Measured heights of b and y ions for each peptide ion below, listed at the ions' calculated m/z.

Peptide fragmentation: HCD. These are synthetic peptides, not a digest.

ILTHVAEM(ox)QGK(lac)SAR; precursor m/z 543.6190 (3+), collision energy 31
175.119 75 y(1)
227.175 64 b(2)
246.156 8 y(2)
295.666 7 y(5)++
318.197 2 b(6)++
333.188 62 y(3)
382.719 4 b(7)++
456.236 6 b(8)++
465.282 8 b(4)
497.735 3 y(8)++
533.304 18 y(4)
564.350 17 b(5)
590.326 100 y(5)
635.388 9 b(6)
651.317 1 y(11)++
701.841 2 y(12)++
718.384 41 y(6)
758.383 4 y(13)++
764.430 32 b(7)
911.466 13 b(8)
994.462 5 y(8)
1039.524 2 b(9)
1065.499 9 y(9)
1096.546 2 b(10)
1164.568 3 y(10)

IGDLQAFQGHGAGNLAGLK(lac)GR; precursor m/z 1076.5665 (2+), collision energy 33
171.113 6 b(2)
175.119 12 y(1)
232.140 25 y(2)
286.140 47 b(3)
399.224 9 b(4)
432.257 19 y(3)
527.282 10 b(5)
545.341 5 y(4)
598.320 11 b(6)
602.362 27 y(5)
611.836 9 y(12)++
640.347 4 y(13)++
673.399 26 y(6)
704.376 2 y(14)++
745.388 5 b(7)
777.910 12 y(15)++
786.483 10 y(7)
813.429 19 y(16)++
860.942 2 b(18)++
873.446 4 b(8)
877.458 4 y(17)++
900.526 6 y(8)
930.468 3 b(9)
934.000 16 y(18)++
957.548 36 y(9)
991.514 3 y(19)++
1020.024 8 y(20)++
1028.585 22 y(10)
1067.527 18 b(10)
1085.606 100 y(11)
1124.548 8 b(11)
1195.585 8 b(12)
1222.665 43 y(12)
1252.607 3 b(13)
1279.687 93 y(13)
1366.650 4 b(14)
1407.745 42 y(14)
1479.734 4 b(15)
1550.771 6 b(16)
1554.814 38 y(15)
1607.792 2 b(17)
1625.851 21 y(16)
1720.877 4 b(18)
1753.909 5 y(17)

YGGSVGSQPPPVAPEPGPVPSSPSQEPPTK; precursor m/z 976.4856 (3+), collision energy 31
147.113 29 y(1)
221.092 1 b(2)
248.160 1 y(2)
345.213 9 y(3)
442.230 2 y(8)++
442.266 60 y(4)
485.746 1 y(9)++
521.235 3 b(6)
529.262 3 y(10)++
571.309 21 y(5)
577.788 30 y(11)++
608.267 3 b(7)
704.359 8 y(14)++
736.326 17 b(8)
752.886 100 y(15)++
786.399 5 y(7)
865.933 4 y(17)++
883.452 22 y(8)
901.452 5 y(18)++
930.432 3 b(10)
970.484 8 y(9)
1048.039 8 y(21)++
1057.516 2 y(10)
1096.565 36 y(22)++
1126.553 18 b(12)
1154.569 80 y(11)
1197.590 35 b(13)
1350.690 8 y(13)
1423.685 16 b(15)
1504.764 16 y(15)
1520.738 1 b(16)
1674.812 4 b(18)
1730.859 2 y(17)
1801.897 2 y(18)